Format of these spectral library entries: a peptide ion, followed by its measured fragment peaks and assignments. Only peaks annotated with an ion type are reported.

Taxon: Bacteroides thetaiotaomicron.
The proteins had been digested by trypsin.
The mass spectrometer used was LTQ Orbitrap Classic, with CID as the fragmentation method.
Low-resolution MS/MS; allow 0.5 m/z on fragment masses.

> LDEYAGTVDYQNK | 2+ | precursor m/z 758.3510
• 229.09 3% (b2)
• 261.24 4% (y2)
• 358.29 6% (b3)
• 389.29 4% (y3)
• 493.24 5% (a4)
• 503.32 2% (b4-H2O)
• 521.22 13% (b4)
• 522.17 2% (b4 13C)
• 552.36 26% (y4)
• 564.30 4% (a5)
• 574.28 8% (b5-H2O)
• 592.29 23% (b5)
• 644.38 10% (y11^2)
• 667.40 76% (y5)
• 668.30 4% (y5 13C)
• 732.28 26% (b7-H2O)
• 749.39 68% (prec-H2O^2)
• 766.41 2% (y6)
• 831.37 36% (b8-H2O)
• 849.36 27% (b8)
• 867.56 19% (y7)
• 906.50 13% (y8-H2O)
• 924.47 100% (y8)
• 925.53 5% (y8 13C)
• 964.43 18% (b9)
• 977.55 8% (y9-H2O)
• 995.52 51% (y9)
• 996.51 3% (y9 13C)
• 1109.43 10% (b10-H2O)
• 1127.43 5% (b10)
• 1140.63 3% (y10-H2O)
• 1158.57 19% (y10)
• 1237.52 9% (b11-H2O)
• 1255.50 7% (b11)
• 1287.65 2% (y11)
• 1351.73 2% (b12-H2O)
• 1369.53 6% (b12)
P(correct): 99%